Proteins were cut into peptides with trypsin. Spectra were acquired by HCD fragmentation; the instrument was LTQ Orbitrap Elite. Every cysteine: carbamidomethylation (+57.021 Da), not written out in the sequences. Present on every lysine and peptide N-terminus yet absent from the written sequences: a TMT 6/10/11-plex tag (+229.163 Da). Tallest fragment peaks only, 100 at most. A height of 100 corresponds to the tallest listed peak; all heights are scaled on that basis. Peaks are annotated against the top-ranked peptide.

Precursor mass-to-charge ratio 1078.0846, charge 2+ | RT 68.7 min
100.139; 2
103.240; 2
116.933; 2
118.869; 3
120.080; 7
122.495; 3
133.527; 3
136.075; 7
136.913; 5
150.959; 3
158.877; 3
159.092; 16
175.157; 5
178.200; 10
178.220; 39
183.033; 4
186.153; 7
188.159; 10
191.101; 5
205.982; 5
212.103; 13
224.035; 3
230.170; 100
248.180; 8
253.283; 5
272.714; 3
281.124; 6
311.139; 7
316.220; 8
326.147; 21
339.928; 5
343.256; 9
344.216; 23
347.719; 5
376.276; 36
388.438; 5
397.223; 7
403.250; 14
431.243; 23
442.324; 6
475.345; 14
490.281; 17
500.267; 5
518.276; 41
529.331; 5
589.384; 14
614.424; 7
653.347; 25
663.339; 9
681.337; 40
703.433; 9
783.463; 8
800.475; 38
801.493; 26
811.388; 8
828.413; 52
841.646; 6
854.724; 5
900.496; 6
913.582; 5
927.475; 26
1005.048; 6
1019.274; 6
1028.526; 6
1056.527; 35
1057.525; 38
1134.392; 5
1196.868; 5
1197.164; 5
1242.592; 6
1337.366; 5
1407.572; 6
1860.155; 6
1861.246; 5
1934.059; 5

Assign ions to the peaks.
230.170 is tag ion, 828.413 is b5, 518.276 is b3, 681.337 is b4, 1057.525 is b7 isotope, 800.475 is y5, 376.276 is y1, 1056.527 is b7, 927.475 is b6, 653.347 is a4, 431.243 is b2, 344.216 is b1, 326.147 is internal PNN, 490.281 is a3, 159.092 is immonium W, 475.345 is y2, 403.250 is a2, 589.384 is y3, 212.103 is internal PN, 663.339 is b4-H2O, 703.433 is y4, 811.388 is b5-NH3, 783.463 is y5-NH3, 316.220 is a1, 311.139 is internal YF, 397.223 is internal WIP, 136.075 is immonium Y, 120.080 is immonium F, 1242.592 is b8, 1028.526 is a7, 500.267 is b3-H2O, 913.582 is y6

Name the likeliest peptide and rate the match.
NSSYFVEWIPNNVK, 99%

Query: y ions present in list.
y1, y2, y3, y4, y5 and y6.

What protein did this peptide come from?
Tubulin beta-3 chain (Tubb3, Q9ERD7), residues 337 to 350 (not unique: other genes encoding it, 6).